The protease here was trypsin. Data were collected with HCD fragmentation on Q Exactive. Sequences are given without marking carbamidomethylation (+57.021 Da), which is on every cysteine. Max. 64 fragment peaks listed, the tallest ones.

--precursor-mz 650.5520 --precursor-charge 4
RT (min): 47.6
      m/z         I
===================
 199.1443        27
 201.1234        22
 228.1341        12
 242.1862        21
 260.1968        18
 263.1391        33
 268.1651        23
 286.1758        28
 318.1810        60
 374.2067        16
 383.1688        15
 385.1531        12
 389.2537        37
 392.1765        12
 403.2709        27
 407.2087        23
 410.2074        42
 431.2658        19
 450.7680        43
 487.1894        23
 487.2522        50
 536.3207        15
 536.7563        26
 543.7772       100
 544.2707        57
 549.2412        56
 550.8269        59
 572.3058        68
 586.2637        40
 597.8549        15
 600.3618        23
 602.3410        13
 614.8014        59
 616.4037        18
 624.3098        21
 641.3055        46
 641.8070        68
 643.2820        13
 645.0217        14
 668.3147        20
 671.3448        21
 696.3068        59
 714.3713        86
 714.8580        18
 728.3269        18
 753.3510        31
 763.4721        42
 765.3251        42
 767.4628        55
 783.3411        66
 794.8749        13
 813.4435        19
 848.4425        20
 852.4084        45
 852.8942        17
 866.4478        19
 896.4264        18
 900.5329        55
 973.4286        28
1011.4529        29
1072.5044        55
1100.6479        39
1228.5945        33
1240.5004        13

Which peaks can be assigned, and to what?
383.1688 → b(7)-H2O++
392.1765 → b(7)++
410.2074 → y(11)+++
487.2522 → y(4)
536.7563 → y(9)++
549.2412 → b(5)
614.8014 → y(11)++
624.3098 → y(5)
668.3147 → a(6)
671.3448 → y(12)++
696.3068 → b(6)
714.8580 → y(13)++
753.3510 → y(6)
765.3251 → b(7)-H2O
783.3411 → b(7)
794.8749 → y(14)++
896.4264 → b(8)
1011.4529 → b(9)
1072.5044 → y(9)
1228.5945 → y(11)
1240.5004 → b(11)-H2O

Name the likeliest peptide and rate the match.
RGDYGFSLDCSIGVGYVEHPQDK - confident, 99%

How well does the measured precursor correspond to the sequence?
The calculated m/z is 650.5525, so the error is -0.8 ppm.

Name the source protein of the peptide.
Sarcosine dehydrogenase (PSYICH_LOCUS4877, A0A9P0GBV2), residues 818 to 840.

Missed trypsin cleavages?
The enzyme failed to cut after R1, giving a count of 1.

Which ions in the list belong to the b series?
b5, b6, b7, b8 and b9.